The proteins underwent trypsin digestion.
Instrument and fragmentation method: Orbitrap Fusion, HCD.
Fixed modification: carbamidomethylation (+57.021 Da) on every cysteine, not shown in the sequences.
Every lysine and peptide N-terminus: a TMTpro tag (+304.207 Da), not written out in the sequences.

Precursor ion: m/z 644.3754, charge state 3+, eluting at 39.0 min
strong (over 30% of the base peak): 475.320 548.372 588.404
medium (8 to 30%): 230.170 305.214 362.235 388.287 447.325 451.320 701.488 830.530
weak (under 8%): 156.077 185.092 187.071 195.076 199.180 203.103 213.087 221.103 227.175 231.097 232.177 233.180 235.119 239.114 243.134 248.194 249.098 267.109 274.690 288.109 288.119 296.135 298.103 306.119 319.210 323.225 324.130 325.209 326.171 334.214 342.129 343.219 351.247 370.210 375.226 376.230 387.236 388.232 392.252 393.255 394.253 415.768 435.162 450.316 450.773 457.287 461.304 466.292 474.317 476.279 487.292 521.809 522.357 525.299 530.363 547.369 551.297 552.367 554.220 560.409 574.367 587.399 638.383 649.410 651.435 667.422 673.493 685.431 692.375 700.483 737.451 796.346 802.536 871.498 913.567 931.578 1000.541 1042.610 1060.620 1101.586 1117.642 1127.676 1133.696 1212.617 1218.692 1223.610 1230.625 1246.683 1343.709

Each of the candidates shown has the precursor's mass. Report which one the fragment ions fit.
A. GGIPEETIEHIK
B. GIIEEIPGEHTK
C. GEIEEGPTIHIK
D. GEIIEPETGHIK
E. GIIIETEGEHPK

Chosen: E (GIIIETEGEHPK).

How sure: confident
Annotation: int(EG) (187.071) | int(II-CO) (199.180) | int(ET-CO) (203.103) | int(ET-H2O) (213.087) | int(II) (227.175) | int(ET) (231.097) | int(HP) (235.119) | int(EH-CO) (239.114) | int(IE) (243.134) | int(EH-H2O) (249.098) | int(EH) (267.109) | y2 2+ (274.690) | int(TEG) (288.119) | cleaved tag (305.214) | int(GEH-H2O) (306.119) | int(GEH) (324.130) | y3 2+ (343.219) | b1 (362.235) | a2 (447.325) | y1 (451.320) | b2 (475.320) | y2-H2O (530.363) | y2 (548.372) | y7 2+ (551.297) | a3 (560.409) | b3 (588.404) | y3-H2O (667.422) | a4 (673.493) | y3 (685.431) | b10 2+ (692.375) | b4 (701.488) | a5 (802.536) | b5 (830.530) | y5 (871.498) | b6-H2O (913.567) | b6 (931.578) | y6 (1000.541) | b7-H2O (1042.610) | b7 (1060.620) | y7 (1101.586) | b8 (1117.642) | y8-H2O (1212.617) | a9 (1218.692) | y8 (1230.625) | b9 (1246.683) | y9 (1343.709)